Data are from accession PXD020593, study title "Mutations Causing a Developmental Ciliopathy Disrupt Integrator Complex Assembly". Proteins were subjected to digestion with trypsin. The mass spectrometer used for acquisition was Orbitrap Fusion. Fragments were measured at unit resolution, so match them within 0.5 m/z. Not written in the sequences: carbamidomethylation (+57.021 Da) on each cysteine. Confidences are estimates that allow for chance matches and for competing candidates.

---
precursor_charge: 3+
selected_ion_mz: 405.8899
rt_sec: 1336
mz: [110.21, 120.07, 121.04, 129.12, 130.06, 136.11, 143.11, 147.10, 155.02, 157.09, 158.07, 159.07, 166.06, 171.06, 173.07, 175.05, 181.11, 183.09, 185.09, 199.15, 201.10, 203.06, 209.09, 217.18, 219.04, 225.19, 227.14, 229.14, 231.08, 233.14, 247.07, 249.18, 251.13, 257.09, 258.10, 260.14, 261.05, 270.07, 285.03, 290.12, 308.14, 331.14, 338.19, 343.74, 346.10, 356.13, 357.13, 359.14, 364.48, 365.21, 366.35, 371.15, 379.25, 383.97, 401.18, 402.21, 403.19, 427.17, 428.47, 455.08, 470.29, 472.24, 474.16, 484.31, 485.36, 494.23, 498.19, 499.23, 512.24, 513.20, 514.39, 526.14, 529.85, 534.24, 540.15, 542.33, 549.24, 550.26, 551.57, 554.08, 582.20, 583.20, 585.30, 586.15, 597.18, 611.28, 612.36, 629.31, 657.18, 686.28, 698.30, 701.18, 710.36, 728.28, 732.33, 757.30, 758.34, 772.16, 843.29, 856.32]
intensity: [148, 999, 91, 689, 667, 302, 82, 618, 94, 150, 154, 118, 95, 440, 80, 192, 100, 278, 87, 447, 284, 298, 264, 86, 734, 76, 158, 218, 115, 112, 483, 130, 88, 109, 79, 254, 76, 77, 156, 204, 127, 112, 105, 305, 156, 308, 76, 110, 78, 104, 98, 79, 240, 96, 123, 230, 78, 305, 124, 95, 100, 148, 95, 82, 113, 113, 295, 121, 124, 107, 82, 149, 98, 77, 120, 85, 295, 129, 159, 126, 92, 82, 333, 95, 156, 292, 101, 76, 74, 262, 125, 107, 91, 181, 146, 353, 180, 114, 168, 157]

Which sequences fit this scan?
1. IDMVAHFAALK (firm)

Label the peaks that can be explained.
147.10 y1
260.14 y2
331.14 y3
402.21 y4
549.24 y5
686.28 y6
343.74 y6 2+
757.30 y7
379.25 y7 2+
494.23 y9 2+
229.14 b2
129.12 y1-H2O
201.10 a2
120.07 Imm-F
403.19 y4 isotope
550.26 y5 isotope
758.34 y7 isotope

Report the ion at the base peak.
Ion Imm-F is the peak at m/z 120.07: the immonium ion of phenylalanine.

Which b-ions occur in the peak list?
b2.

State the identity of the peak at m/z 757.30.
m/z 757.30, ion y7, the last 7 residues (AHFAALK), charge 1+.